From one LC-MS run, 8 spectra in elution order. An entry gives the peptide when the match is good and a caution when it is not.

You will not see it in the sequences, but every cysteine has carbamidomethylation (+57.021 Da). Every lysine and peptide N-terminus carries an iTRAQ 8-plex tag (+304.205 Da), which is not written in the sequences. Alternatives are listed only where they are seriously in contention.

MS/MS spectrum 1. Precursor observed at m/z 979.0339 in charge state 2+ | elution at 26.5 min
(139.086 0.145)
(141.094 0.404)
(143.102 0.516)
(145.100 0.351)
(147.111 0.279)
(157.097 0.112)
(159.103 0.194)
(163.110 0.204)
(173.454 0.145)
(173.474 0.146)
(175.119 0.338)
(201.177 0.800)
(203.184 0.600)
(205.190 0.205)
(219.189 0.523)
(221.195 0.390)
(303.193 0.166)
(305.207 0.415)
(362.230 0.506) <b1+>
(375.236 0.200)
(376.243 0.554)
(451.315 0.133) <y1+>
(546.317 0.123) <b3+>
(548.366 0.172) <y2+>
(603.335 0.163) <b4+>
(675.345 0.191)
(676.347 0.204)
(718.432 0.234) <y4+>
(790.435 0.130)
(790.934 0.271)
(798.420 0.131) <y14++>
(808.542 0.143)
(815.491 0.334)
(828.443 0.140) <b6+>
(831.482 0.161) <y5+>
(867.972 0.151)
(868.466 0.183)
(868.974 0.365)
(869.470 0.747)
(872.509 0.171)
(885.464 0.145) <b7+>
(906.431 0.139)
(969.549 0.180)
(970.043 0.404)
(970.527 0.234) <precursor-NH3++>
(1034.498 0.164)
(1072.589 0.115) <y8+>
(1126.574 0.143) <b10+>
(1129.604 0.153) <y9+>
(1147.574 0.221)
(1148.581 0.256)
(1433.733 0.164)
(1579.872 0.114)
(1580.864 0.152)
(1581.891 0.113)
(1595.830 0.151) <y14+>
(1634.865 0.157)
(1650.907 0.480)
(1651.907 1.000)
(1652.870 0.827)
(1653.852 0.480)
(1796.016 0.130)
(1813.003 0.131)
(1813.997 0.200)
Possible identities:
#1 GPSGPQGPSGP[Oxidation]P[Oxidation]GPK (confidence 55%)
#2 GPSGPQGP[Oxidation]SGPP[Oxidation]GPK (confidence 20%)
#3 none of these (confidence 25%)

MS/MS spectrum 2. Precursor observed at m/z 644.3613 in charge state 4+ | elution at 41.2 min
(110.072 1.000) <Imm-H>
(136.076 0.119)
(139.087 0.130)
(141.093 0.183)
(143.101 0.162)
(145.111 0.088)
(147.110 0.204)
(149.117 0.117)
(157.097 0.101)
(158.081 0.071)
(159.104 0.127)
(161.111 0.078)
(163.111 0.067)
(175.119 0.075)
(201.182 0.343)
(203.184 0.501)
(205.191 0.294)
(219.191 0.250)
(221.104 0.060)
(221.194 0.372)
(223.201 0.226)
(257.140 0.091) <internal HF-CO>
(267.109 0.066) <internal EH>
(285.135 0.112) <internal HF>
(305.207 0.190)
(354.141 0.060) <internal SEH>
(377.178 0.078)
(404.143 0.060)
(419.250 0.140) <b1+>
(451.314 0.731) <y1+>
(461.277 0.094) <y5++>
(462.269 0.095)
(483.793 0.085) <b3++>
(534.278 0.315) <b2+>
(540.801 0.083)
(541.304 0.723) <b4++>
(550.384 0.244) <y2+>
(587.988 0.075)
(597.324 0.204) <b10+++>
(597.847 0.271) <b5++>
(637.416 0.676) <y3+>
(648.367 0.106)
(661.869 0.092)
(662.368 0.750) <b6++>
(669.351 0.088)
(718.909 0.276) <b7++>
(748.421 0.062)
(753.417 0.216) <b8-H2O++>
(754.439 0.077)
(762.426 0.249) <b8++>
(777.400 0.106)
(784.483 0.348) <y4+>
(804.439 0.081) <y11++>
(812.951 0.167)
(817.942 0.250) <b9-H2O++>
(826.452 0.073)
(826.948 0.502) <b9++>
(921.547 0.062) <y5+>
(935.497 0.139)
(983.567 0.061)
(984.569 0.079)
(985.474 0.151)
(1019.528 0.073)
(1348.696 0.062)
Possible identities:
#1 NDKDIELSEHFSVK picked at isotope +1 (confidence 99%)

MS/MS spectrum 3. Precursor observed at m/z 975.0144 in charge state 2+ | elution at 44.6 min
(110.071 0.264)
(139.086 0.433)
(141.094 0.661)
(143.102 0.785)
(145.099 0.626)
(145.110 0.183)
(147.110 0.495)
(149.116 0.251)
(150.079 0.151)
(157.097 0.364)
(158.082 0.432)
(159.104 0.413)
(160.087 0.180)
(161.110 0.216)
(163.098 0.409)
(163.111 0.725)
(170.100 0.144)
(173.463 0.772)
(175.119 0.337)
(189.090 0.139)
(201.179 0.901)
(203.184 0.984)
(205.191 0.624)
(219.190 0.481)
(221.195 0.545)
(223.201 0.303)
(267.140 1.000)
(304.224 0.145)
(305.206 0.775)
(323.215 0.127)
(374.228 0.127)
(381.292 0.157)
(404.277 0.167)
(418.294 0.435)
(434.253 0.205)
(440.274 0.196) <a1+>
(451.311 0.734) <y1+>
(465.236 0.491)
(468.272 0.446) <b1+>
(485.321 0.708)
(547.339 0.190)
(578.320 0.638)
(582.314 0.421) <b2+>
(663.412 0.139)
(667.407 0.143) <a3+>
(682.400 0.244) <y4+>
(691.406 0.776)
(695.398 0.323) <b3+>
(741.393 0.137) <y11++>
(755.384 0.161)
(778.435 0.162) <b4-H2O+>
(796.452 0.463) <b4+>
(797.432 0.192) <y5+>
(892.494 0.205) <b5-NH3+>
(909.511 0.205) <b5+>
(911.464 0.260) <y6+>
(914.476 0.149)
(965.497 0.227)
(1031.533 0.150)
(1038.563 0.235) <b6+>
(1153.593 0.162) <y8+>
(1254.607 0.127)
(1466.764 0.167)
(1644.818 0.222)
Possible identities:
#1 YNLTLENN[Deamidated]SGSK (confidence 98%)

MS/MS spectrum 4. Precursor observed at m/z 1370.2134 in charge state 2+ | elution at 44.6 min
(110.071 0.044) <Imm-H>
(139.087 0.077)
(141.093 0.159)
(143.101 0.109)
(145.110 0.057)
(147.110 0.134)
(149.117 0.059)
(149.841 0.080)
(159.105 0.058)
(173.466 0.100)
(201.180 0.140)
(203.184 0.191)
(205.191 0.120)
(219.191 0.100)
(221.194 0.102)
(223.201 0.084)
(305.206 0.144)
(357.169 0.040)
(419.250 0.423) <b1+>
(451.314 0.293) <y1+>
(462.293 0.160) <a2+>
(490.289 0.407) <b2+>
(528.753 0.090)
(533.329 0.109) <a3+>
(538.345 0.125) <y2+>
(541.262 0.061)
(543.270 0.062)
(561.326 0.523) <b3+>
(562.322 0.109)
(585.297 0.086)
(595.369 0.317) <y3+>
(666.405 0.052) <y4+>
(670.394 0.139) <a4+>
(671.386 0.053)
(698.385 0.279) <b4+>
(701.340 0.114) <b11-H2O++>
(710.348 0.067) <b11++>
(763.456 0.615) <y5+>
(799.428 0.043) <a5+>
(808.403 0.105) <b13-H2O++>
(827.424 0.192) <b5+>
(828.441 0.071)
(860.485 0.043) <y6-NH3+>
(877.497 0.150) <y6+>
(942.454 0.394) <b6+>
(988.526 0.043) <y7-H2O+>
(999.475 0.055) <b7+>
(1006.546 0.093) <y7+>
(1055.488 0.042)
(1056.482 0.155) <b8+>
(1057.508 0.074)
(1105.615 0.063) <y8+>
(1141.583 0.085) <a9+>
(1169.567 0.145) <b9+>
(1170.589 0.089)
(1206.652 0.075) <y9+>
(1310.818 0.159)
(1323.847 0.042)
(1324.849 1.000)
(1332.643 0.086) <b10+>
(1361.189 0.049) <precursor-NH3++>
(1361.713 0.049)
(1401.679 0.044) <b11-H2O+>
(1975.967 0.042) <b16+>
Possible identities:
#1 NAAHEDGGIYSLTVENPAGSK picked at isotope +1 (confidence 99%)

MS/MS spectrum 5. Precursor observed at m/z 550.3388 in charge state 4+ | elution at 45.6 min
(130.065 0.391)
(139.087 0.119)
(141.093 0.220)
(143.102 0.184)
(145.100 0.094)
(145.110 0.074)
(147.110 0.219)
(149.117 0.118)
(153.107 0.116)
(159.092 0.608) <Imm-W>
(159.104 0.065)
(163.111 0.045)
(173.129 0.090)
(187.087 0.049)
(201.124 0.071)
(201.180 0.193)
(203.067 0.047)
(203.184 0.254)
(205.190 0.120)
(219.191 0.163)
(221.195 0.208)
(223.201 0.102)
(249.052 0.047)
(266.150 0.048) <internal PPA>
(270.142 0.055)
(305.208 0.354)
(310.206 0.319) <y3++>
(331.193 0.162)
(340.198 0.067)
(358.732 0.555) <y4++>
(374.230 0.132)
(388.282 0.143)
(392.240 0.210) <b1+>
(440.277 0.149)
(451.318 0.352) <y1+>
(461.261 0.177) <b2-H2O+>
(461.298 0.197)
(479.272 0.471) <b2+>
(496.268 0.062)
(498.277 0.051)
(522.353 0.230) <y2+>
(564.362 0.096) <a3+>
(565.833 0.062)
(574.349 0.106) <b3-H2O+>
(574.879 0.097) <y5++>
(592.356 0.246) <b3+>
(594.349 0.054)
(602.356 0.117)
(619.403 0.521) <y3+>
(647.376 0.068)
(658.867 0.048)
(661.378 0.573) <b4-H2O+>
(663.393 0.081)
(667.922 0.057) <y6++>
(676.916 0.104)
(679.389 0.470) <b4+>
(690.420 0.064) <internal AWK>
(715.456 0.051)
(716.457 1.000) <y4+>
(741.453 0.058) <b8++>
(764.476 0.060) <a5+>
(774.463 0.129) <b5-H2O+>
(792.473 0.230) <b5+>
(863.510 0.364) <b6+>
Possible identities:
#1 SSISLAWKPPAK picked at isotope +1 (confidence 99%)

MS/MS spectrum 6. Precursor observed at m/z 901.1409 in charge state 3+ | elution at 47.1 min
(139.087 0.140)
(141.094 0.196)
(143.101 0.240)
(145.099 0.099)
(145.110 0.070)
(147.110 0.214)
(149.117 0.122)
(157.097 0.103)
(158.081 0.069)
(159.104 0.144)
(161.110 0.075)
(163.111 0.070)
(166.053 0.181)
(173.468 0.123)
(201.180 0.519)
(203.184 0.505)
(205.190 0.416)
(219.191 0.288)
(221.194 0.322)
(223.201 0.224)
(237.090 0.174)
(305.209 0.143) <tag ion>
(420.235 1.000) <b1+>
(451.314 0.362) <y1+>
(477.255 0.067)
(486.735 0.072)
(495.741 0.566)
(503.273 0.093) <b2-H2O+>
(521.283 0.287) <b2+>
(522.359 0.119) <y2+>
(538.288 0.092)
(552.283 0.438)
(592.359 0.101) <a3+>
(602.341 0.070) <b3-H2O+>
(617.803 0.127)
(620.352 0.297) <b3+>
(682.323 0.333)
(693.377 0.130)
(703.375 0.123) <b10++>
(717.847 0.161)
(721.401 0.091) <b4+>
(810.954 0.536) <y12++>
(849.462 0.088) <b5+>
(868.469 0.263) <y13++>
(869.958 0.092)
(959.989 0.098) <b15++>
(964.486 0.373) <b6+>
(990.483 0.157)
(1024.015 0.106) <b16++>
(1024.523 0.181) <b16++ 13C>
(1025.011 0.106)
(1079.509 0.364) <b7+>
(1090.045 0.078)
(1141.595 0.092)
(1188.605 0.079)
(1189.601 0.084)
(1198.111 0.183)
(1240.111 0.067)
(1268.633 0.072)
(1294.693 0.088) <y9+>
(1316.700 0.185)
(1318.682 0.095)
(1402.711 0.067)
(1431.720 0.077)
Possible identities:
#1 DTVTQDN[Deamidated]GIRPSSLEQMAK picked at isotope +2 (confidence 90%)

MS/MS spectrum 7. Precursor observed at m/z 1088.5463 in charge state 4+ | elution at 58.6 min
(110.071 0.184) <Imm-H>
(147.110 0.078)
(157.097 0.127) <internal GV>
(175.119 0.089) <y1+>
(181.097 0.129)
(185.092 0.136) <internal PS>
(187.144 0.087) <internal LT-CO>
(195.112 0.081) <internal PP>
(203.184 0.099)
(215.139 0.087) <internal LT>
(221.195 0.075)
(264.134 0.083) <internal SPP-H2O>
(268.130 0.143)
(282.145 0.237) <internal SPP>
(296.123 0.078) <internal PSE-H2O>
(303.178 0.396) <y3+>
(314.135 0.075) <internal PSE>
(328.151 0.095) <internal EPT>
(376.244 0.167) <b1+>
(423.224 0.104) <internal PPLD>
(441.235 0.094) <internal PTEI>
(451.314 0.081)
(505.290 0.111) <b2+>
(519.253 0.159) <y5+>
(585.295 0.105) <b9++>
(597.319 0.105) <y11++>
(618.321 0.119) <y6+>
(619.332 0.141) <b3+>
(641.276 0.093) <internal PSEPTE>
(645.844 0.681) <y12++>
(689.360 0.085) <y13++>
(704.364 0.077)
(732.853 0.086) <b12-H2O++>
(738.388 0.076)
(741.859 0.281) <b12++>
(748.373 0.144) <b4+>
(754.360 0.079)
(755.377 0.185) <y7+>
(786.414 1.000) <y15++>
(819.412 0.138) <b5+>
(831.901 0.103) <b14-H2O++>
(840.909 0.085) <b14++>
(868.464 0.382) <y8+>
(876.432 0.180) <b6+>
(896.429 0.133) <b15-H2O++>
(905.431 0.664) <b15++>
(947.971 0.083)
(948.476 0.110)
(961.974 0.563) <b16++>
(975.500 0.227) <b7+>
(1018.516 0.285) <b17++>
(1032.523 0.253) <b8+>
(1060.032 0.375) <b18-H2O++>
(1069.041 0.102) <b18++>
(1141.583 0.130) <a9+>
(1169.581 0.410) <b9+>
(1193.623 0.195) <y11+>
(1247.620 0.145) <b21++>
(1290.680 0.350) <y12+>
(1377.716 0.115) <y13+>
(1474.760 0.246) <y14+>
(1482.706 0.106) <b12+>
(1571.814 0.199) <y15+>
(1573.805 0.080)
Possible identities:
#1 AENEAGVGHPSEPTEILTIEDPTSPPSPPLDLHVTDAGR picked at isotope +1 (confidence 99%)

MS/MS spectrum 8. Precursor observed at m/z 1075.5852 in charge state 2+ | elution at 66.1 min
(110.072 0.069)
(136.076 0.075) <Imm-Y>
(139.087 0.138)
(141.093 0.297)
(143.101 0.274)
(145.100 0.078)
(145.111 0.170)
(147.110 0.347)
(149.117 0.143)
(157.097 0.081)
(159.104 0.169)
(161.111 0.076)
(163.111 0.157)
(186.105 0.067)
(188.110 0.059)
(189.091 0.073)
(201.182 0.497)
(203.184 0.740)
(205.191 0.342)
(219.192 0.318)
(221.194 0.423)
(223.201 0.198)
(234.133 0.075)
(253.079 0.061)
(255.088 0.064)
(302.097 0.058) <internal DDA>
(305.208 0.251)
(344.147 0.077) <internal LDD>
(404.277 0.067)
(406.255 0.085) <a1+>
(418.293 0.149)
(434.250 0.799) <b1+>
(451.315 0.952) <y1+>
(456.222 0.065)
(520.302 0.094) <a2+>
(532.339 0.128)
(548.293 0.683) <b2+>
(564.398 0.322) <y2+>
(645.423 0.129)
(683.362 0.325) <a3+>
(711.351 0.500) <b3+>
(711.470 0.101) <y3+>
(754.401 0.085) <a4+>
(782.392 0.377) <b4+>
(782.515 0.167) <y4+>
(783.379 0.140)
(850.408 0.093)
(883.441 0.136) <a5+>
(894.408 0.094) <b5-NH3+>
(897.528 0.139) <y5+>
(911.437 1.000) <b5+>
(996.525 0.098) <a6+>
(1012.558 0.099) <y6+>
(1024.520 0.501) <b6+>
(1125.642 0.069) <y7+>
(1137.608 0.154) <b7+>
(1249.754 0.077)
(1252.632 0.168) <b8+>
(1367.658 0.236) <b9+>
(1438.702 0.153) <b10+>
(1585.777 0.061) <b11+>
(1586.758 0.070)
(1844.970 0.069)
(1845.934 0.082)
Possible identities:
#1 ENYAELLDDAFLK picked at isotope +1 (confidence 99%)

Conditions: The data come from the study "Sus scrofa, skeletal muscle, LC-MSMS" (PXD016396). Organism: Sus scrofa domesticus. Sample conditions: run type: fraction series; strain: Duroc x Landrace x Large White crossbred; material: longissimus dorsi skeletal muscle; multiplexed diets: control (1.31% lysine), lysine deficiency (0.83% lysine), lysine rescue, pooled reference; fraction: 10. The peptides come from proteins digested with trypsin. Precursors were fragmented using HCD; instrument: Orbitrap Fusion.